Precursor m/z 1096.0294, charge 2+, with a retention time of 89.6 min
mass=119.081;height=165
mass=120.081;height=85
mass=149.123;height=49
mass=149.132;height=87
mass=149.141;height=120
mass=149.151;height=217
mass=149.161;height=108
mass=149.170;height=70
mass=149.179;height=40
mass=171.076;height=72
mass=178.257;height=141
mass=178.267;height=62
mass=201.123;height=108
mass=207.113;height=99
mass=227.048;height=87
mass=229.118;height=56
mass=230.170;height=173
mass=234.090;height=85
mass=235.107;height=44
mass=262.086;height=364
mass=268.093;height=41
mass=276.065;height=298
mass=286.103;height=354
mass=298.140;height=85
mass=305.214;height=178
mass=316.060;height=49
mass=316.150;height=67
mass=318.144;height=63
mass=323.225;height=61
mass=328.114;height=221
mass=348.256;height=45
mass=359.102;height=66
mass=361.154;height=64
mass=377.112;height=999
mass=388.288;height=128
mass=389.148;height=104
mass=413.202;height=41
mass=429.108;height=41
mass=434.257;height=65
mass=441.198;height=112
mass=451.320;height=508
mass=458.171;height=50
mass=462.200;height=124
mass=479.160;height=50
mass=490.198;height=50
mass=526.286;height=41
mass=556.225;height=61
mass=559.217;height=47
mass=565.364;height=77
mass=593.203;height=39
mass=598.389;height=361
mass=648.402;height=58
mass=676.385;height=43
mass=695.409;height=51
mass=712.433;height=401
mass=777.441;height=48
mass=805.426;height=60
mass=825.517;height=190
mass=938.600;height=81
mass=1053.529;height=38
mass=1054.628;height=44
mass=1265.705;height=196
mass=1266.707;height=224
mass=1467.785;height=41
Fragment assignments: Imm-F at 120.08, int IS at 201.12, int SF-CO at 207.11, int DI at 229.12, a2 at 234.09, int SF at 235.11, b2 at 262.09, int C[Carbamidomethyl]D at 276.07, int DIS-H2O at 298.14, intact tag at 305.21, int DIS at 316.15, int DPD at 328.11, b3-H2O at 359.10, b3 at 377.11, int C[Carbamidomethyl]DI at 389.15, int PDDL at 441.20, y1 at 451.32, a4 at 462.20, b4 at 490.20, b5-H2O at 559.22, y2 at 598.39, y3-NH3 at 695.41, y3 at 712.43, y4 at 825.52, y5 at 938.60, y8 at 1265.71, y8 13C at 1266.71
Peptide: TC[Carbamidomethyl]DISFSDPDDLLNFK[TMTpro]
Assignment confidence: firm
Also possible: nothing close
Modifications: carbamidomethylation on C2 and a TMTpro tag on K16
Elemental formula: C90[13C]7H148N20[15N]2O33S
Monoisotopic mass: 2190.0475 Da
Mass error: -1.5 ppm
From protein: NEDD8-conjugating enzyme Ubc12 (Ube2m, P61082)
Residues: 46-61
Order not shown by the fragments: T1-C2, S5-D8, P9-D11

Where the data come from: Organism: Mus musculus. Conditions of this sample: material: heart. The digest was prepared with trypsin. Fragmentation was carried out by HCD, with Orbitrap Fusion Lumos as the instrument.